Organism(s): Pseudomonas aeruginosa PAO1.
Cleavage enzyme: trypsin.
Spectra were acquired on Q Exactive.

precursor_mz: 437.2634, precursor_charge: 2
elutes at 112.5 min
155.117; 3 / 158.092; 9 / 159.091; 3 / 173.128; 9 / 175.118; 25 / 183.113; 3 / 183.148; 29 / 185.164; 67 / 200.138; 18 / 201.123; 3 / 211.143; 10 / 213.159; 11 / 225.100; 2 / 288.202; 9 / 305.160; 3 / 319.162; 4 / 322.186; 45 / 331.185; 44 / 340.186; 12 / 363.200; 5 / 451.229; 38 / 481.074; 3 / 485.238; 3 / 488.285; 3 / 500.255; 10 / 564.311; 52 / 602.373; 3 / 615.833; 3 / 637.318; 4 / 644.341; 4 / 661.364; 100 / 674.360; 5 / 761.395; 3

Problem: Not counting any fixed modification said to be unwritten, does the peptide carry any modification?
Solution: No, there is none to report.

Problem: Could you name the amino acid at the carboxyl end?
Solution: Residue: arginine (R).

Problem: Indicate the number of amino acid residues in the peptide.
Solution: A total of 7 residues.

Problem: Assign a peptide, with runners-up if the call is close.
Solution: VIPLEFR (99%)

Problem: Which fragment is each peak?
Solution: {"175.118": "y1 +R", "322.186": "y2 +F", "451.229": "y3 +E", "564.311": "y4 +L", "661.364": "y5 +P", "331.185": "y5++", "213.159": "b2 +VI", "158.092": "y1-NH3", "305.160": "y2-NH3", "644.341": "y5-NH3", "185.164": "a2", "183.148": "internal-IP-CO", "211.143": "internal-IP", "340.186": "internal-PLE"}

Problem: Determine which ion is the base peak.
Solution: The ion y5 gives the peak at m/z 661.364; it corresponds to the last 5 residues (PLEFR), charge 1+.